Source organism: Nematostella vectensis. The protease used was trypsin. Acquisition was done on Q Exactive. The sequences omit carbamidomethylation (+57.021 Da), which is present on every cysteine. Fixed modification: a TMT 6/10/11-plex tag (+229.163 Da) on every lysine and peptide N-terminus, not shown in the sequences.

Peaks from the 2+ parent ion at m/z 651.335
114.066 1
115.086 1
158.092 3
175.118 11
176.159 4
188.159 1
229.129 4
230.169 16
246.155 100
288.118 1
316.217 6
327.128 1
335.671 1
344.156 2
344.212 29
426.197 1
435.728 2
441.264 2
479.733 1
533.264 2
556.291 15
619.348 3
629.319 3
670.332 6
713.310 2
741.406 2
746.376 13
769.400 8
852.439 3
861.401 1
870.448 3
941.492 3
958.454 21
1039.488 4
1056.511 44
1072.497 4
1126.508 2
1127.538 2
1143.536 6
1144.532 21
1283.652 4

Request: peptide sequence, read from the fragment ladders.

Precursor m/z = 651.335, charge = 2+, neutral mass = 1300.655 Da.

y-ion series, C-terminus onward, starting at 19.018 (water plus a proton):
y1 175.118: +156.100 = R
y2 246.155: +71.037 = A
y? 533.264: +287.109 = a gap, perhaps T + W
y? 746.376: +213.112 = a gap, perhaps G + R, or N + V
y? 861.401: +115.025 = D
y? 958.454: +97.053 = P
Delta (MH+ - last y): 343.21 = N with the terminal +229.16

The b-ion series, read from the N-terminus, with a start of 1.007 (one proton):
b1 344.212: +343.205 = N with the terminal +229.16
b2 441.264: +97.052 = P
b3 556.291: +115.027 = D
b4 670.332: +114.041 = N
b5 769.400: +99.068 = V
b6 870.448: +101.048 = T
b7 941.492: +71.044 = A
b8 1056.511: +115.019 = D
b9 1127.538: +71.027 = A
The last b ion falls 156.11 short of MH+ minus water, which corresponds to R

Sequence matched: NPDNVTADAR (theoretical mass 1300.657 Da).

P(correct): 0.99
Peaks accounted for:
158.09 → y1-NH3
175.12 → y1
229.13 → y2-NH3
230.17 → whole tag
246.16 → y2
288.12 → int(TAD)
316.22 → a1
327.13 → int(PDN)
344.16 → y3-NH3
344.21 → b1
426.20 → int(PDNV)
441.26 → b2
479.73 → y9²⁺
533.26 → y5
556.29 → b3
670.33 → b4
741.41 → a5
746.38 → y7
769.40 → b5
852.44 → b6-H2O
861.40 → y8
870.45 → b6
941.49 → b7
958.45 → y9
1039.49 → b8-NH3
1056.51 → b8
1127.54 → b9